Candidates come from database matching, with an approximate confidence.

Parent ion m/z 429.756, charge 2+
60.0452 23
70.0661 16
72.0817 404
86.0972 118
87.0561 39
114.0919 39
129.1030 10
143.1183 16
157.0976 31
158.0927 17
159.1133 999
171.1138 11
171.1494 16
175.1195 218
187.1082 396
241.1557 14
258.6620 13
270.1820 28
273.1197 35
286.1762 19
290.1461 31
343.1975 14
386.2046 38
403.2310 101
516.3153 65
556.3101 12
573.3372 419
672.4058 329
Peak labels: 159.1133: a2 | 573.3372: y5 | 72.0817: Imm-V | 187.1082: b2 | 672.4058: y6 | 175.1195: y1 | 86.0972: Imm-L/I | 403.2310: y3 | 516.3153: y4 | 386.2046: y3-NH3 | 273.1197: y2-NH3 | 290.1461: y2 | 157.0976: VG internal | 270.1820: VGI internal | 60.0452: a1 | 286.1762: b3 | 158.0927: y1-NH3 | 143.1183: GI-CO internal | 343.1975: b4 | 258.6620: y4²⁺ | 556.3101: y5-NH3 | 171.1138: GI internal | 129.1030: VG-CO internal
What it could be: {"SVVGILDR": "99%"}
Elemental formula: C37H67N11O12 | Calculated monoisotopic mass: 857.4971 Da | Share of listed intensity explained: 96% | Backbone bonds with an ion: 6 of 7

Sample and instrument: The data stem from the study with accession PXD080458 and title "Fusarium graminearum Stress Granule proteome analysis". The biological material was derived from Fusarium graminearum. Sample conditions: extract: stress granule-enriched fraction. The sample was digested using trypsin. The instrument was Q Exactive.